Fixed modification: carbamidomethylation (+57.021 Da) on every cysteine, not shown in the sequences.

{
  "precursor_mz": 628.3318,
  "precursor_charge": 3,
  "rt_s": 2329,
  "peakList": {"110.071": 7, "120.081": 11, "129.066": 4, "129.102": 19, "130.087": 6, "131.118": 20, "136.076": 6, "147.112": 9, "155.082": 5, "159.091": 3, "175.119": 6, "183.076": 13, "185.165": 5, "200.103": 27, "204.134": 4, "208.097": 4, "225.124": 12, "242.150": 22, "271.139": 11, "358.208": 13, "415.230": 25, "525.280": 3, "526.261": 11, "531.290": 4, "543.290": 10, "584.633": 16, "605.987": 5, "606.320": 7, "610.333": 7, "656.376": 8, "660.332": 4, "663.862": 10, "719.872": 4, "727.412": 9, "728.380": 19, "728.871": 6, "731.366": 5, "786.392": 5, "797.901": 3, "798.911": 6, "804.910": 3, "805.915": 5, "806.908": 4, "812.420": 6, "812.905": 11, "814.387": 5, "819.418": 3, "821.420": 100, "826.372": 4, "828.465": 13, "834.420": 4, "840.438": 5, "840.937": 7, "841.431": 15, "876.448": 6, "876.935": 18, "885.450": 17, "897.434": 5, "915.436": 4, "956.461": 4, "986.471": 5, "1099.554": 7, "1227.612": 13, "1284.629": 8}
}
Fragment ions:
| m/z | ion |
|---|---|
| 147.112 | y1 |
| 204.134 | y2 |
| 358.208 | y4 |
| 415.230 | y5 |
| 543.290 | y6 |
| 656.376 | y7 |
| 727.412 | y8 |
| 828.465 | y9 |
| 663.862 | y13++ |
| 728.380 | y14++ |
| 821.420 | y15++ |
| 885.450 | y16++ |
| 242.150 | b2 |
| 956.461 | b7 |
| 1227.612 | b10 |
| 840.438 | b15++ |
| 129.102 | y1-H2O |
| 130.087 | y1-NH3 |
| 526.261 | y6-NH3 |
| 719.872 | y14-NH3++ |
| 812.420 | y15-H2O++ |
| 812.905 | y15-NH3++ |
| 876.448 | y16-H2O++ |
| 876.935 | y16-NH3++ |
| 225.124 | b2-NH3 |
| 155.082 | internal GP |
| 159.091 | immonium W |
| 840.937 | b15++ iso1 |
Peptide call: IQWEERNVTAIQGPGGK
Confidence in the match: 0.99
PTMs: none; Chemical formula: C82H131N25O26; Calculated mass: 1881.9697 Da; Mass error: +2.0 ppm; Matched intensity: 60%; Backbone bonds with an ion: 13 of 16; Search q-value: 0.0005; Neutral mass: 1881.974 Da

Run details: Species in the dataset: Homo sapiens and Mus musculus. Sample details: strain: C57BL/6; material: cerebellum; genotype: wild type; extract: whole tissue lysate (8 M urea); method: Orbitrap Exploris 480. Cleaved with trypsin. Fragmentation type: HCD.